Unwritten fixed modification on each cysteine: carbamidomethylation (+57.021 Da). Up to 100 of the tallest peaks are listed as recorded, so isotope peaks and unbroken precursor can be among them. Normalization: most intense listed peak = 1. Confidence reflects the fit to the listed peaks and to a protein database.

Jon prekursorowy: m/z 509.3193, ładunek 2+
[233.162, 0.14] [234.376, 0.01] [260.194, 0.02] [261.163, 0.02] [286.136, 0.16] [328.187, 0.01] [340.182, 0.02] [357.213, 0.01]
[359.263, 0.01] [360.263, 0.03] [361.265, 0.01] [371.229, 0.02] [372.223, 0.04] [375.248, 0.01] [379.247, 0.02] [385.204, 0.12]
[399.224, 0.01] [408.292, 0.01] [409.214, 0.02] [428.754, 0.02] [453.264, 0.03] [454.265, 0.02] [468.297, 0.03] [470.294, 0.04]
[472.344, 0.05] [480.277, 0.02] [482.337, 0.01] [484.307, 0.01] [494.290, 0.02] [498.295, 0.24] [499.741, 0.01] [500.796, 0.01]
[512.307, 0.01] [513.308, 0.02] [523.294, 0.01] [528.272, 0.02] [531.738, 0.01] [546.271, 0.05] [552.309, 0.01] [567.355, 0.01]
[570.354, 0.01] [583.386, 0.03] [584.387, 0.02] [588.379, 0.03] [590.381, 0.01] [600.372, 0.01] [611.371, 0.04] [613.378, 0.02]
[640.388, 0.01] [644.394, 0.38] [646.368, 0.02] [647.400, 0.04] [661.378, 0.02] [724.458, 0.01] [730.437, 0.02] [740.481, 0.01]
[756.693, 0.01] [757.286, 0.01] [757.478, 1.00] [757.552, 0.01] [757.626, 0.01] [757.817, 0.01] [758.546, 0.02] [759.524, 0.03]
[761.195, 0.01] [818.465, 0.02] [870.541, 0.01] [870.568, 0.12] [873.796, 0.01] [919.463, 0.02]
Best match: FILGDIVLK 99%
Elemental formula: C50H84N10O12; Precursor mass error: -2.9 ppm; Share of listed intensity explained: 64%; Bonds covered: 6 of 8; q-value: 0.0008; Measured neutral mass: 1016.624 Da; Residues whose order the peaks leave open: G4-D5, L8-K9
Peak labels: 260.194 [y2] | 359.263 [y3] | 472.344 [y4] | 644.394 [y6] | 757.478 [y7] | 379.247 [y7^2] | 870.568 [y8] | 261.163 [b2] | 570.354 [y5-NH3] | 528.272 [b5-H2O] | 233.162 [a2] | 500.796 [precursor-NH3^2] | 286.136 [internal LGD] | 328.187 [internal DIV] | 385.204 [internal GDIV] | 399.224 [internal ILGD]

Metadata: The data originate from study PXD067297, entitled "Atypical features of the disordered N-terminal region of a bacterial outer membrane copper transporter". Source species: Caulobacter vibrioides NA1000. Recorded for this sample: strain: NA1000; medium: PYE. Proteolysis was carried out with trypsin. Mass spectrometer: timsTOF Pro.